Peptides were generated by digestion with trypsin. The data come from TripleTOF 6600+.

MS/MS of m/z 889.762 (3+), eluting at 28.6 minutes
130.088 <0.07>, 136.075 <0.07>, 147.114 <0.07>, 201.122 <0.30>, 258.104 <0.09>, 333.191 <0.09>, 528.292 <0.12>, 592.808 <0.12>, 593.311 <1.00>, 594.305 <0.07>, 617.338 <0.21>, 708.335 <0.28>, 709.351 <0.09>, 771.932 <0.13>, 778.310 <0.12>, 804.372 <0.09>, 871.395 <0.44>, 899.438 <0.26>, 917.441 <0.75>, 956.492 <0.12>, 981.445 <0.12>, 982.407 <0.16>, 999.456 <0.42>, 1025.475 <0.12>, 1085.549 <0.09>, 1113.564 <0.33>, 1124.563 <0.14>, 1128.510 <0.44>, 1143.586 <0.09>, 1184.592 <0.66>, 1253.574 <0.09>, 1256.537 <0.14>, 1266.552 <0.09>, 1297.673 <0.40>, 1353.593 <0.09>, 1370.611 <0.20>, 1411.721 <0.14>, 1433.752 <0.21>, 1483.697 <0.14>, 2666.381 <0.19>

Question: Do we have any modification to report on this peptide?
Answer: No, nothing to report.

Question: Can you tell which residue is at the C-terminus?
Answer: Lysine (K).

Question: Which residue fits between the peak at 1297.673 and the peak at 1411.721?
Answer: The gap equals 114.048 and corresponds to asparagine (N), which has a residue mass of 114.043.

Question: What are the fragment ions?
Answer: y1 +K (147.114), y2 +W (333.191), y4 +PY (593.311), y5 +D (708.335), y6 +Y (871.395), y7 +Q (999.456), y8 +E (1128.510), y9 +Q (1256.537), y10 +N (1370.611), y11 +L (1483.697), b8 (917.441), b10 +PV (1113.564), b11 +A (1184.592), b11^2+ (592.808), b12 +L (1297.673), b13 +N (1411.721), y1-NH3 (130.088), y7-H2O (981.445), y10-NH3 (1353.593), b8-H2O (899.438), a2 (201.122), immonium Y (136.075)

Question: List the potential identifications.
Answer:
1. DISYSHTLPVALNQEQYDPYWK - high, 99%

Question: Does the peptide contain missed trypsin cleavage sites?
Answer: None were missed.

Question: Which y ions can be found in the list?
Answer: y1, y2, y4, y5, y6, y7, y8, y9, y10 and y11.